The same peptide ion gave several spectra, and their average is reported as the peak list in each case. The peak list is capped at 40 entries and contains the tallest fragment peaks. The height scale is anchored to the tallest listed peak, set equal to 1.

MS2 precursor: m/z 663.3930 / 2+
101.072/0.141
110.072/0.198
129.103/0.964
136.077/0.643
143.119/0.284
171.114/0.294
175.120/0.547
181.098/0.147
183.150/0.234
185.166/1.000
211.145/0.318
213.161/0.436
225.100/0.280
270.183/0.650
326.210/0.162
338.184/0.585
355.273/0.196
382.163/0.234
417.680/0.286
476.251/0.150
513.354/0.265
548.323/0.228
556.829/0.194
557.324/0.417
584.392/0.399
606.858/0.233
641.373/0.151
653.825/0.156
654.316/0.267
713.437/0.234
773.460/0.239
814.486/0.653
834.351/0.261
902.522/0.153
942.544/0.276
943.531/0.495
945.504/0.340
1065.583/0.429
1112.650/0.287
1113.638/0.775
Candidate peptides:
* IVGLQ[Deamidated]TEAPLKR	99%
Modified residues: deamidation on Q5 | Chemical formula: C59H104N16O18 | Monoisotopic mass: 1324.7715 Da | Species: Escherichia coli | Order not fixed by the main ion series: P9-K11
Fragment matches: 143.119 -> int(GL-CO), 171.114 -> int(GL), 175.120 -> y1+, 183.150 -> int(PL-CO), 185.166 -> a2+, 211.145 -> int(PL), 213.161 -> b2+, 270.183 -> b3+, 513.354 -> y4+, 548.323 -> y10-H2O++, 557.324 -> y10++, 584.392 -> y5+, 606.858 -> y11++, 713.437 -> y6+, 814.486 -> y7+, 943.531 -> y8+, 1113.638 -> y10+

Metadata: Material from Escherichia coli was analysed. Fragmentation type: HCD.